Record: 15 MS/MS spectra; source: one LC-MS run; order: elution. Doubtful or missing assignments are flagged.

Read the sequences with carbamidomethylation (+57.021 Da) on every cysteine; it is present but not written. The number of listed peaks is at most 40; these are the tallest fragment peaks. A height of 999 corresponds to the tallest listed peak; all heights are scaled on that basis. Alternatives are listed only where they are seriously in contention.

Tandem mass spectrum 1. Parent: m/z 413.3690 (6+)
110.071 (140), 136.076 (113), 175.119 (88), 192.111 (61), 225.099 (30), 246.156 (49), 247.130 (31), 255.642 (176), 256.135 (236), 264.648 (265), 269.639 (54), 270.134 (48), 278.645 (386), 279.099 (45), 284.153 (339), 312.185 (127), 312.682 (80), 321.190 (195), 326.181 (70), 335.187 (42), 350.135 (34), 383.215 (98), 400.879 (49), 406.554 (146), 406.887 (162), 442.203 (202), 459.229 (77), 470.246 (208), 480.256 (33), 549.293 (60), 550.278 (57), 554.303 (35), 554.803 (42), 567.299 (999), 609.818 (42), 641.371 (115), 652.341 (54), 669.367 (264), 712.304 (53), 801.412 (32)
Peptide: YDAPPPTLHHHSPHSPHSPHAR (fairly high)
Monoisotopic mass: 2474.1741 Da
Error: -1.5 ppm
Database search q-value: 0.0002
Source protein: SH3 and multiple ankyrin repeat domains protein 1 (Shank1, D3YZU1)
Neutral mass: 2474.170 Da
Assigned peaks:
immonium H	110.071
immonium Y	136.076
y1	175.119
y3^2	192.111
y2	246.156
b2	279.099
y5^2	284.153
b3	350.135
y3	383.215
y5-H2O	549.293
y5-NH3	550.278
y5	567.299
y7	801.412

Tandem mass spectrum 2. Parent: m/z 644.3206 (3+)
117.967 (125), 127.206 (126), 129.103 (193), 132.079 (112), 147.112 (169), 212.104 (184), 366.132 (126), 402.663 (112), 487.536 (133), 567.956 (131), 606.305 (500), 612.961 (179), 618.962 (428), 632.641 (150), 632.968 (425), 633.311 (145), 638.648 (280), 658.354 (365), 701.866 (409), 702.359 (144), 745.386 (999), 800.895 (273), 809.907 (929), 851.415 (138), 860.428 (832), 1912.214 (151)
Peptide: NPTESSGNTGRPKEESLK (fairly high)
Monoisotopic mass: 1929.9392 Da
Error: +0.4 ppm
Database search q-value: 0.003
Source protein: Metabotropic glycine receptor (Gpr158, Q8C419)
Neutral mass: 1929.940 Da
Assigned peaks:
y1-H2O	129.103
y1	147.112
b2	212.104
y17^3	606.305
parent-NH3^3	638.648
y12^2	658.354
y13^2	701.866
y14^2	745.386
y15-H2O^2	800.895
y15^2	809.907
y16^2	860.428

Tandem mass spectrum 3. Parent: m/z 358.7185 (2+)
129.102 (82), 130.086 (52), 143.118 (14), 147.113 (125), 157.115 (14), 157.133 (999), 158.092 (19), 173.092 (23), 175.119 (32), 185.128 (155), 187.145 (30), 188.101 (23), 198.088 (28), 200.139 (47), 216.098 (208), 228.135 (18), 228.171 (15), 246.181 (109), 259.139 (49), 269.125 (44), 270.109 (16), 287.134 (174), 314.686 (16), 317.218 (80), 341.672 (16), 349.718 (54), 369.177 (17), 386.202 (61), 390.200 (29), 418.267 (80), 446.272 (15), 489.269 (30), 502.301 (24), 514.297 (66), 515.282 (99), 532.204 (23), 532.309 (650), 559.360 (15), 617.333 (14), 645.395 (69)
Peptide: AINTAVK (high)
Monoisotopic mass: 715.4228 Da
Error: -0.5 ppm
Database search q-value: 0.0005
Neutral mass: 715.422 Da
Assigned peaks:
y1-H2O	129.102
y1-NH3	130.086
y1	147.113
a2	157.133
int. TA	173.092
b2	185.128
int. NT-CO	188.101
int. NT-H2O	198.088
int. IN-CO	200.139
int. NT	216.098
int. IN	228.135
y2-H2O	228.171
y2	246.181
int. NTA-H2O	269.125
int. NTA	287.134
y6-NH3^2	314.686
y3	317.218
int. NTAV	386.202
y4	418.267
y5-H2O	514.297
y5-NH3	515.282
y5	532.309
y6	645.395

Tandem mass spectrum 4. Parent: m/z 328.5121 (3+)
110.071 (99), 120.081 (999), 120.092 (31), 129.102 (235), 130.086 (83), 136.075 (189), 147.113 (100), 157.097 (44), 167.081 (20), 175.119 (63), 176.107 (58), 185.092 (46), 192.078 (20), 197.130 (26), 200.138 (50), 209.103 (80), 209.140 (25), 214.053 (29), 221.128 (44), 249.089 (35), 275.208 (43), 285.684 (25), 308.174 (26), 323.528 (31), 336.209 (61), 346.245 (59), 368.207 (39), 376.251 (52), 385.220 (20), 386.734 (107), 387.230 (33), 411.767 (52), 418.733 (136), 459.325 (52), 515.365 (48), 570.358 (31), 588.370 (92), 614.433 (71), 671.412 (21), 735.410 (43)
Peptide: FTM(+15.99)ELAKK (high)
Monoisotopic mass: 982.5158 Da
Error: -1.3 ppm
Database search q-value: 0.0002
Neutral mass: 982.514 Da
Assigned peaks:
immonium F	120.081
y1-H2O	129.102
y1-NH3	130.086
y1	147.113
int. AK	200.138
a2	221.128
int. TM(+15.99)	249.089
y2	275.208
y5-H2O^2	285.684
y6-CH4SO^2	336.209
y3	346.245
y6^2	368.207
y7-CH4SO^2	386.734
y7^2	418.733
y4	459.325
y5-H2O	570.358
y5	588.370
y6-CH4SO	671.412
y6	735.410

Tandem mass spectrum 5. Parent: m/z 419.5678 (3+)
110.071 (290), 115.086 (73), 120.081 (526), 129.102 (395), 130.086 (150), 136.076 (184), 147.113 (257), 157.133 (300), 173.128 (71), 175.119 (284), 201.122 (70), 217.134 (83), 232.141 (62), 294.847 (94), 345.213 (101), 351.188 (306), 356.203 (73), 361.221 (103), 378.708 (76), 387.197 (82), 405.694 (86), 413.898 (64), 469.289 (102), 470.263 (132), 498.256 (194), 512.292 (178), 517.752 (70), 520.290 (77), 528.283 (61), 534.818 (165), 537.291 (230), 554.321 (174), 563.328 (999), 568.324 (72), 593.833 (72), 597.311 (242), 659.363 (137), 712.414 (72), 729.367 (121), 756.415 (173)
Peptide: MGSIRHTISVR (high)
Monoisotopic mass: 1255.6819 Da
Error: -0.3 ppm
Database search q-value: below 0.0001
Neutral mass: 1255.682 Da
Assigned peaks:
immonium H	110.071
y1	175.119
y3	361.221
y9^2	534.818
y10-H2O^2	554.321
y10^2	563.328
y6	712.414

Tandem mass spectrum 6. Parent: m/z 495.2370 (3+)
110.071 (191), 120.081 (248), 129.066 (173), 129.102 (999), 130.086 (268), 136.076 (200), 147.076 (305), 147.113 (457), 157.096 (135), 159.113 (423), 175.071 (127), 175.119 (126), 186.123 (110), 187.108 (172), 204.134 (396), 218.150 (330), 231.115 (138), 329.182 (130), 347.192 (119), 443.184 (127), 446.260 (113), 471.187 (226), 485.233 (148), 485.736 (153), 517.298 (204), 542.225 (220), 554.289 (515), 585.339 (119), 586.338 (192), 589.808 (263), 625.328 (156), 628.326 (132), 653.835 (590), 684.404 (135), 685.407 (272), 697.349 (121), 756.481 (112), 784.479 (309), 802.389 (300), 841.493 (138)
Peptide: GVVM(+15.99)HTFGGYANSK (low)
Neutral mass: 1482.689 Da
Assigned peaks:
immonium H	110.071
immonium F	120.081
a2	129.102
y1-NH3	130.086
immonium Y	136.076
y1	147.113
b2	157.096

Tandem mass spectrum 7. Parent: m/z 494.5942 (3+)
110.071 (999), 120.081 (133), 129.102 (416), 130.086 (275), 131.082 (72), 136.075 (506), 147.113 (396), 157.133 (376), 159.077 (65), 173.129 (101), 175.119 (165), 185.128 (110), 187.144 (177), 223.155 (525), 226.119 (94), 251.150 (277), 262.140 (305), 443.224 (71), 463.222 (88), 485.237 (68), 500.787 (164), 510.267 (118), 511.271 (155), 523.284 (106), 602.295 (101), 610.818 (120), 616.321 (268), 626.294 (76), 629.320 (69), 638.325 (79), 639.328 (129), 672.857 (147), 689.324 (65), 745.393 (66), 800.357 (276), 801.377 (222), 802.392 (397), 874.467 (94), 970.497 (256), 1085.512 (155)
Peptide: HIADVVRINSDDK (fairly high)
Monoisotopic mass: 1480.7634 Da
Error: -1.8 ppm
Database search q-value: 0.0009
Neutral mass: 1480.761 Da
Assigned peaks:
immonium H	110.071
y1-H2O	129.102
y1-NH3	130.086
y1	147.113
int. IA-CO	157.133
int. IA	185.128
a2	223.155
b2	251.150
y2	262.140
b9-H2O^2	500.787
y9^2	523.284
b11^2	610.818
y11^2	616.321
y12^2	672.857

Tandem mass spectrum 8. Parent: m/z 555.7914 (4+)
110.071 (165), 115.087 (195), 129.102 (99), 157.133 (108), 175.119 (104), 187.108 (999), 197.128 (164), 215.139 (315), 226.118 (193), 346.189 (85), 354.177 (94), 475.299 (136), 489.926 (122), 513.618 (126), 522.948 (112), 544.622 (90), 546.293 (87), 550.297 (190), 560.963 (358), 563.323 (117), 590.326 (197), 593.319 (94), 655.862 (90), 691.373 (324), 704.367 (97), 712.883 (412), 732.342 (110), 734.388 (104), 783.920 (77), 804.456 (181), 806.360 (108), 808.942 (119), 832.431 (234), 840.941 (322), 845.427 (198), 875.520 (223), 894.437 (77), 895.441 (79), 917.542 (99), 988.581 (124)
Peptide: QRIGLLGHPPHM(+15.99)NVNPQQPA (fairly high)
Monoisotopic mass: 2219.1382 Da
Error: -0.8 ppm
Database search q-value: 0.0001
Neutral mass: 2219.136 Da
Assigned peaks:
immonium H	110.071
y2	187.108
int. PQQ	354.177
b13^3	489.926
b14^3	522.948
b15^3	560.963
b16^3	593.319
b13^2	734.388
b14^2	783.920
b15-NH3^2	832.431
b15^2	840.941
b8	875.520

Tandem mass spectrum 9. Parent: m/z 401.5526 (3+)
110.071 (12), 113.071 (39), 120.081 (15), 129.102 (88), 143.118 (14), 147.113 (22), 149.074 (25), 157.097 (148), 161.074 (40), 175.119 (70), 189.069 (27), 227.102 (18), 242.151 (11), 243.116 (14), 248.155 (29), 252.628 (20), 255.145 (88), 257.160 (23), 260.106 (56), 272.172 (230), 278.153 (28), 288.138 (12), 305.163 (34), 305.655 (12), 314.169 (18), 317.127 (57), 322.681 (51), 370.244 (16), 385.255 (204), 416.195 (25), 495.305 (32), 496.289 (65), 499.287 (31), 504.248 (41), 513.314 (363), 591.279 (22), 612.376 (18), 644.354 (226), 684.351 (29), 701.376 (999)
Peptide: KAGLELSPEMK (fairly high)
Monoisotopic mass: 1201.6377 Da
Error: -1.4 ppm
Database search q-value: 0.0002
Neutral mass: 1201.636 Da
Assigned peaks:
b3-H2O^2	120.081
y1-H2O	129.102
y1	147.113
y4^2	252.628
b3	257.160
y2	278.153
b4	370.244
b5	499.287
y4	504.248
y5	591.279
b6	612.376

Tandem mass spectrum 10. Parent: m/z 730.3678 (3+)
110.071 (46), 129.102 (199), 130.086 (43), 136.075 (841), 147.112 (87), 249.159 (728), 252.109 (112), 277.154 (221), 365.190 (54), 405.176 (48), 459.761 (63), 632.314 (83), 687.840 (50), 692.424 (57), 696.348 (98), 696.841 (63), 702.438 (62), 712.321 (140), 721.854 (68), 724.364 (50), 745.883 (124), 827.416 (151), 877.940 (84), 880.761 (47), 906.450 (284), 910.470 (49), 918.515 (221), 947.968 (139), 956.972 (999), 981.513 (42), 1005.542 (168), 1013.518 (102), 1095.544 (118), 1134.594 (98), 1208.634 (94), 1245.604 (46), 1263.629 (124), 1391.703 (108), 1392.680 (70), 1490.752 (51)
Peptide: YLTGTYVQEESPEGGRFKK (high)
Monoisotopic mass: 2188.0800 Da
Error: +0.7 ppm
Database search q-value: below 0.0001
Neutral mass: 2188.082 Da
Assigned peaks:
y1-H2O	129.102
y1-NH3	130.086
immonium Y	136.075
y1	147.112
a2	249.159
b2	277.154
y8^2	459.761
y11^2	632.314
y12-NH3^2	687.840
y6	692.424
y12^2	696.348
parent-H2O^3	724.364
y13^2	745.883
y14^2	827.416
y15^2	877.940
y16^2	906.450
y8	918.515
y17-H2O^2	947.968
y17^2	956.972
y9	1005.542
y18^2	1013.518
y10	1134.594
y11	1263.629
y12	1391.703
y13	1490.752

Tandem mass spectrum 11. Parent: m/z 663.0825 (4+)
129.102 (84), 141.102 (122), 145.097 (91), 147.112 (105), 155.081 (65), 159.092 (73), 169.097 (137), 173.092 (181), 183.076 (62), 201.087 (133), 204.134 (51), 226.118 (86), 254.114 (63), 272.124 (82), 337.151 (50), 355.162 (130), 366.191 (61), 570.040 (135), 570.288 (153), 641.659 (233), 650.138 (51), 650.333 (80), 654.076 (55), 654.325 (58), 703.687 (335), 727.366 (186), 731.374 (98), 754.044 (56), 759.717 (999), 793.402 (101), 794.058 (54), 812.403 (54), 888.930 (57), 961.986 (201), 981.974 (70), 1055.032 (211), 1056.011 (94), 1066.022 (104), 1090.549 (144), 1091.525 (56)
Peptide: EAATPAWGLEQRPGAAERPEAGAADK (fairly high)
Monoisotopic mass: 2648.2943 Da
Error: +2.5 ppm
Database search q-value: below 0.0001
Neutral mass: 2648.301 Da
Assigned peaks:
y1-H2O	129.102
int. PA-CO	141.102
y1	147.112
int. PG	155.081
immonium W	159.092
int. PA	169.097
a2	173.092
b2-H2O	183.076
b2	201.087
int. PGA	226.118
b3-H2O	254.114
b3	272.124
b4-H2O	355.162
y19^3	641.659
int. PAWGLE	654.325
y20^3	703.687
y21^3	727.366
y22^3	759.717
y23^3	793.402
y19^2	961.986
y20^2	1055.032
y21^2	1090.549

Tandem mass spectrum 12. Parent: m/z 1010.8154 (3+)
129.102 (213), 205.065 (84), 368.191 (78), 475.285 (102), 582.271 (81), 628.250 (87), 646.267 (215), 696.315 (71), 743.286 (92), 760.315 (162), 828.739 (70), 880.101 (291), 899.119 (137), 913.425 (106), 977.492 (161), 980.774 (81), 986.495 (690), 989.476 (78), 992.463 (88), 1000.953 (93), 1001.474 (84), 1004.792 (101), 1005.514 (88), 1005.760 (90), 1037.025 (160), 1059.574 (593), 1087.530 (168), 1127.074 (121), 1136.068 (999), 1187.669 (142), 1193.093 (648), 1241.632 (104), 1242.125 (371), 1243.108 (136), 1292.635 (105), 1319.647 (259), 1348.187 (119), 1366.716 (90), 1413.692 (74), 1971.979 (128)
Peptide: GM(+15.99)MGPGVNPTTPESDENLKPSLSAEIQSK (fairly high)
Monoisotopic mass: 3029.4322 Da
Error: -2.6 ppm
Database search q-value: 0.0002
Source protein: Rho guanine nucleotide exchange factor 33 (Arhgef33, Q8BW86)
Neutral mass: 3029.424 Da
Assigned peaks:
y1-H2O	129.102
b2	205.065
int. PGVN	368.191
y4	475.285
b7-CH4SO	582.271
b7-H2O	628.250
b7	646.267
b8-CH4SO	696.315
b8-NH3	743.286
b8	760.315
y26^3	899.119
y18-H2O^2	977.492
y18^2	986.495
y19^2	1037.025
y10	1059.574
y20^2	1087.530
y21-H2O^2	1127.074
y21^2	1136.068
y11	1187.669
y22^2	1193.093
y25^2	1319.647
y26^2	1348.187
y27^2	1413.692
y18	1971.979

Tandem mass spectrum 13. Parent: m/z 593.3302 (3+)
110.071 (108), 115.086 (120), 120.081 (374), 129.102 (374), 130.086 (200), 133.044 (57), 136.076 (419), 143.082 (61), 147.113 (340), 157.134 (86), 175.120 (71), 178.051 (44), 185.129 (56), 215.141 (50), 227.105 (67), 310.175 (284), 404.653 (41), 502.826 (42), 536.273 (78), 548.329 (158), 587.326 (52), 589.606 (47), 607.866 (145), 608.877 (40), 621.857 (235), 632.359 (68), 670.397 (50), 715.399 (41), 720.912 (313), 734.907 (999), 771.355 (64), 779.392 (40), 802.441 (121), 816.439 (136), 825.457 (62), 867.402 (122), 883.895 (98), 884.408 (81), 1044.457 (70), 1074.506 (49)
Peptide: IRRIPLSVCFPEYK (fairly high)
Monoisotopic mass: 1776.9709 Da
Error: -1.2 ppm
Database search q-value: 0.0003
Source protein: Guanine nucleotide-binding protein G(z) subunit alpha (Gnaz, O70443)
Neutral mass: 1776.969 Da
Assigned peaks:
immonium F	120.081
y1-H2O	129.102
y1-NH3	130.086
immonium C(cam)	133.044
immonium Y	136.076
y1	147.113
y2	310.175
y4	536.273
b9^2	548.329
parent-H2O^3	587.326
b10^2	621.857
b11^2	670.397
b12^2	734.907
b13^2	816.439

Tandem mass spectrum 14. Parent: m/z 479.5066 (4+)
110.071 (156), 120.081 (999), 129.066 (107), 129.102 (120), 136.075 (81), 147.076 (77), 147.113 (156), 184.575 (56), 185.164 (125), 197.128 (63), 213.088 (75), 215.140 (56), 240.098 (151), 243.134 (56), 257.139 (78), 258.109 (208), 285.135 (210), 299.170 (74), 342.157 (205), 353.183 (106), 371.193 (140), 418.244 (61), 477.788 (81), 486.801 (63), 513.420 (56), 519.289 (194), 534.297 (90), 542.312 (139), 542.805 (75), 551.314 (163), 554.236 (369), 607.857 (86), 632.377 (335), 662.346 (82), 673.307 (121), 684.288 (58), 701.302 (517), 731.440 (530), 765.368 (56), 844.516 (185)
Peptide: HFGPDFLEQIVLTRDK (high)
Monoisotopic mass: 1913.9999 Da
Error: -1.4 ppm
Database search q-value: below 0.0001
Source protein: 5'(3')-deoxyribonucleotidase, mitochondrial (Nt5m, Q8VCE6)
Neutral mass: 1913.997 Da
Assigned peaks:
immonium H	110.071
immonium F	120.081
y1-H2O	129.102
y1	147.113
int. LT-H2O	197.128
int. PD	213.088
int. LT	215.140
int. EQ-H2O	240.098
int. LE	243.134
a2	257.139
int. EQ	258.109
b2	285.135
b3	342.157
int. LEQ-H2O	353.183
int. LEQ	371.193
y3	418.244
y8-H2O^2	477.788
y8^2	486.801
y4	519.289
y9-H2O^2	542.312
y9-NH3^2	542.805
y9^2	551.314
b5	554.236
y10^2	607.857
y5	632.377
a6	673.307
b6	701.302
y6	731.440
y7	844.516

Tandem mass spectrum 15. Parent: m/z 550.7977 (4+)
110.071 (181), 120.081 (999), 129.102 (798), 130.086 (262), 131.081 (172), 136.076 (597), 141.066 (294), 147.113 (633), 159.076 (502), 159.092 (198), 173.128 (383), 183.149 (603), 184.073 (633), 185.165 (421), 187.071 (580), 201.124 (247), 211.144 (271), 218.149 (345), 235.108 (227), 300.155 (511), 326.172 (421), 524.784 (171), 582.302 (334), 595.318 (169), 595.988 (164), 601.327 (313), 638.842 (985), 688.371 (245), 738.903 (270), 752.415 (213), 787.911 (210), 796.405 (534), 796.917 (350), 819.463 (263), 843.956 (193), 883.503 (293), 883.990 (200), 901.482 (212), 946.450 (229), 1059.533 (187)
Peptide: GELVPLDTVLDMLRDAMLAK (high)
Monoisotopic mass: 2199.1643 Da
Error: -1.2 ppm
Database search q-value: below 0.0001
Source protein: Adenylate kinase isoenzyme 1 (Ak1, Q9R0Y5)
Neutral mass: 2199.162 Da
Assigned peaks:
y1-H2O	129.102
y1-NH3	130.086
y1	147.113
a2	159.076
int. PL-CO	183.149
b2	187.071
y2-NH3	201.124
int. PL	211.144
y2	218.149
b3	300.155
int. PLD	326.172
y9^2	524.784
y10^2	582.302
y16^3	601.327
y11^2	638.842
y12^2	688.371
y13^2	738.903
y14^2	796.405
y15-H2O^2	843.956
y16^2	901.482

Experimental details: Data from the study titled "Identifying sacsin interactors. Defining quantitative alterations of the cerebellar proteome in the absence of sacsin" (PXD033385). The study covers Homo sapiens and Mus musculus. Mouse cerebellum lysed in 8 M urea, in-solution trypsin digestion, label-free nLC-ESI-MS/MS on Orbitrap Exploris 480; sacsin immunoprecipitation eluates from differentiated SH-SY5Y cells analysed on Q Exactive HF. Digestion of the proteins employed trypsin. The method of fragmentation was HCD.